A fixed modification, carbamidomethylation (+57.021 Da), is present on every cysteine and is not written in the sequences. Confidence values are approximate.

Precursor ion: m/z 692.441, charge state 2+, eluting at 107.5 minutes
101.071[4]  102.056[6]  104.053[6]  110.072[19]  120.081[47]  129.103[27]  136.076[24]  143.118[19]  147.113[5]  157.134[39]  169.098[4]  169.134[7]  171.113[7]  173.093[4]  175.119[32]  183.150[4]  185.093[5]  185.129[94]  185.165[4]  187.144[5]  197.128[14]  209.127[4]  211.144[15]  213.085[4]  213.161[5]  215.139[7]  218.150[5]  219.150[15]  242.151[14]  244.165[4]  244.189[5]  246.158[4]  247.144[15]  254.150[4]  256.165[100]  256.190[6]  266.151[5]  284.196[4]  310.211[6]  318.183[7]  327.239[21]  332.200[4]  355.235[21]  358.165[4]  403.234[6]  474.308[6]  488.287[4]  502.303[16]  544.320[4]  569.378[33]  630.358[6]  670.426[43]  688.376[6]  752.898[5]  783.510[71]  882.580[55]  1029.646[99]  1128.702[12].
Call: LAAVFVLTPLIAR [0.99]
Modifications: none
Bonds covered: 9 of 12
Protein match: DUF1279 domain-containing protein (MXAN_0367, Q1DFD2)
Species: Myxococcus xanthus
Peak labels: 120.081 [Imm-F], 143.118 [internal AV-28], 157.134 [a(2)], 171.113 [internal AV], 175.119 [y(1)], 183.150 [internal PL-28], 185.129 [b(2)], 185.165 [internal VL-28], 187.144 [internal LT-28], 197.128 [internal LT-18], 211.144 [internal PL], 213.161 [internal VL], 215.139 [internal LT], 219.150 [internal VF-28], 242.151 [internal AAV], 246.158 [y(2)], 247.144 [internal VF], 256.165 [b(3)], 318.183 [internal AVF], 327.239 [a(4)], 355.235 [b(4)], 474.308 [a(5)], 502.303 [b(5)], 569.378 [y(5)], 670.426 [y(6)], 783.510 [y(7)], 882.580 [y(8)], 1029.646 [y(9)]

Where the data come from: The origin of the sample is Myxococcus xanthus DK 1622. Cells lysed in 2% SLS at 95 °C, reduced (TCEP), alkylated (iodoacetamide), acetone precipitated, trypsin digested, C18 desalted; nanoLC C18 120 min gradient on Q Exactive Plus, data-dependent MS/MS, label-free quantification (iBAQ). Conditions of this sample: strain: DK1622 derivative. The digesting enzyme was trypsin.